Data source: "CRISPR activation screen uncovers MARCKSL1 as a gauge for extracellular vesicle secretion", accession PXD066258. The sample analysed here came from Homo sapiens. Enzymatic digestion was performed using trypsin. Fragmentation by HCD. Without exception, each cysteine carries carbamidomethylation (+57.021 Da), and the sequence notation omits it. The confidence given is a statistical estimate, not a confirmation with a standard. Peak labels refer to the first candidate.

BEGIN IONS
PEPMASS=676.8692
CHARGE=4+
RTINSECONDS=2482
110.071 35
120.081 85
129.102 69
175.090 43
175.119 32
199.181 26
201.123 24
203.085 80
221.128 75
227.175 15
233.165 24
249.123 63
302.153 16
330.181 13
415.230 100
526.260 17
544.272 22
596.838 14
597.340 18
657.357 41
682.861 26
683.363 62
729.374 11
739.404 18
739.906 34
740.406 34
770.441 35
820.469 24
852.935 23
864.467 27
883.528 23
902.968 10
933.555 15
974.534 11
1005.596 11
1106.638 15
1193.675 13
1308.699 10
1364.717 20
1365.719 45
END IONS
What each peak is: {"120.08": "F immonium", "129.10": "y1-H2O", "199.18": "int LL-CO", "201.12": "int TV", "221.13": "a2", "227.18": "int LL", "249.12": "b2", "415.23": "y4", "526.26": "y5-H2O", "544.27": "y5", "657.36": "y6", "729.37": "y13-NH3²⁺", "770.44": "y7", "852.94": "b15-H2O²⁺", "883.53": "y8", "902.97": "b16-NH3²⁺", "974.53": "b9"}
ID: TFLGKLNEAKQDFETVLLLEPGNK
P(correct): 90%
Chemical formula: C123H198N30O38
Calculated mass: 2703.4483 Da
Mass error: -0.2 ppm
Matched intensity: 51%
Bond coverage: 7 of 23
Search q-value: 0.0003
Protein: RNA polymerase II-associated protein 3 (RPAP3, Q9H6T3)
Residues: 361-384
Precursor neutral mass: 2703.448 Da